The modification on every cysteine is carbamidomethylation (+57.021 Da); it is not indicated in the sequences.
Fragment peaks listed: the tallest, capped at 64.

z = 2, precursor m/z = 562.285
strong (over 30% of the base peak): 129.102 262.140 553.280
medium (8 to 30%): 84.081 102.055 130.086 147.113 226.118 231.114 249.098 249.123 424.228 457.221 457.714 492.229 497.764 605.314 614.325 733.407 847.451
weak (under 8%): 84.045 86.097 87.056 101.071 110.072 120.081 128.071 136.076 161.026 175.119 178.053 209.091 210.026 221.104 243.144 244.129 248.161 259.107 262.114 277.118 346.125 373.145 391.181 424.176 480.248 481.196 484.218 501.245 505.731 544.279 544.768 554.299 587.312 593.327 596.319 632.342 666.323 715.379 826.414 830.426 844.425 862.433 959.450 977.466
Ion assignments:
mz,ion
84.05,immonium E-H2O
84.08,immonium K-NH3
86.10,immonium L/I
87.06,immonium N
102.06,a1
120.08,immonium F
129.10,y1-H2O
130.09,y1-NH3
147.11,y1
243.14,NK internal
244.13,y2-H2O
249.12,a2
259.11,b2-H2O
262.14,y2
277.12,b2
346.13,TED internal
391.18,y3
424.23,y7^2
492.23,y4
497.76,y8^2
501.25,b4-H2O
553.28,prec-H2O^2
605.31,y5
614.33,b5-H2O
632.34,b5
715.38,b6-H2O
733.41,y6
830.43,y7-NH3
844.43,b7-H2O
847.45,y7
862.43,b7
959.45,b8-H2O
Top candidate: Q(deam)FNKLTEDK
Chance of being right: 0.99
PTMs: deamidation on Q1; Chemical formula: C49H78N12O18; Order taken from the database: none

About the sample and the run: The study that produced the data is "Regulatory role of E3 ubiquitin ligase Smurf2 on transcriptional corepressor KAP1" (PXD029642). Biological source: Homo sapiens. Experimental condition: strain: HEK293T; material: cells; genotype: FLAG-KAP1 overexpression. The sample was digested using trypsin. The instrument was Q Exactive, and the fragmentation method was HCD.